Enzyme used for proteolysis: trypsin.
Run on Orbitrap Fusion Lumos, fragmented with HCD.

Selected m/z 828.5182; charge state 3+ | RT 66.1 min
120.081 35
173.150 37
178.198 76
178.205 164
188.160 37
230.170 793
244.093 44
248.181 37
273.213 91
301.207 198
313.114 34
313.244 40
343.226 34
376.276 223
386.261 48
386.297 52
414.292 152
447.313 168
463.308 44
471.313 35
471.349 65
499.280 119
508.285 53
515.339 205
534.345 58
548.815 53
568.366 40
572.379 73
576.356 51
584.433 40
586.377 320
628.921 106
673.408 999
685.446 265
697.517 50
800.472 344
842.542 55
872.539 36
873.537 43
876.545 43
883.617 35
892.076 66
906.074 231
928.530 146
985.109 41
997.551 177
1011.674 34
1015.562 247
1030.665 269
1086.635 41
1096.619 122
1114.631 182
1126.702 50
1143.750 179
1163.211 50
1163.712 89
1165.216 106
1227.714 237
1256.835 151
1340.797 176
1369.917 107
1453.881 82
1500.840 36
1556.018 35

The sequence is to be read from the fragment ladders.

In neutral form, the 3+ precursor at m/z 828.5182 has a mass of 2482.533 Da.

y-ion ladder, read starting at the C-terminus, from H2O plus a proton (19.018):
y1 376.276: +357.258 = K(+229.16)
y2 447.313: +71.037 = A
y3 576.356: +129.043 = E
y4 673.408: +97.052 = P
y5 1030.665: +357.257 = K(+229.16)
y6 1143.750: +113.085 = L/I
y7 1256.835: +113.085 = L/I
y8 1369.917: +113.082 = L/I
y10 1556.018: +186.101 = maybe S + V; order not shown
What is left from the last y ion to MH+: 927.52 = a gap, not read here

b ions: N-terminus first, starting mass one proton (1.007):
b1 301.207: +300.200 = A with the terminal +229.16
b2 414.292: +113.085 = L/I
b3 515.339: +101.047 = T
b4 586.377: +71.038 = A
b5 685.446: +99.069 = V
b6 800.472: +115.026 = D
b7 928.530: +128.058 = Q
b8 1015.562: +87.032 = S
b9 1114.631: +99.069 = V
b10 1227.714: +113.083 = L/I
b11 1340.797: +113.083 = L/I
b12 1453.881: +113.084 = L/I

Record: peptide [TMT6plex]-ALTAVDQSVLLLK[TMT6plex]PEAK[TMT6plex], matched; mass 2482.534 Da, calculated. The mass differences alone cannot distinguish L from I.

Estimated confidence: 99%
Fragment annotation: y4 (673.408), cleaved tag (230.170), b6 (800.472), b4 (586.377), y5 (1030.665), b5 (685.446), b8 (1015.562), b10 (1227.714), b13²⁺ (906.074), y1 (376.276), b3 (515.339), b1 (301.207), b9 (1114.631), y6 (1143.750), b8-H2O (997.551), b11 (1340.797), y2 (447.313), b2 (414.292), y7 (1256.835), b7 (928.530), b9-H2O (1096.619), y8 (1369.917), y7²⁺ (628.921), a1 (273.213), b12 (1453.881), y6²⁺ (572.379), int. LK[TMT6plex] (471.349), y11²⁺ (842.542), a2 (386.297), y3 (576.356), int. LLLK[TMT6plex] (697.517), int. DQ (244.093), y14²⁺ (985.109), a9 (1086.635), b4-H2O (568.366), int. LLK[TMT6plex] (584.433), y10 (1556.018)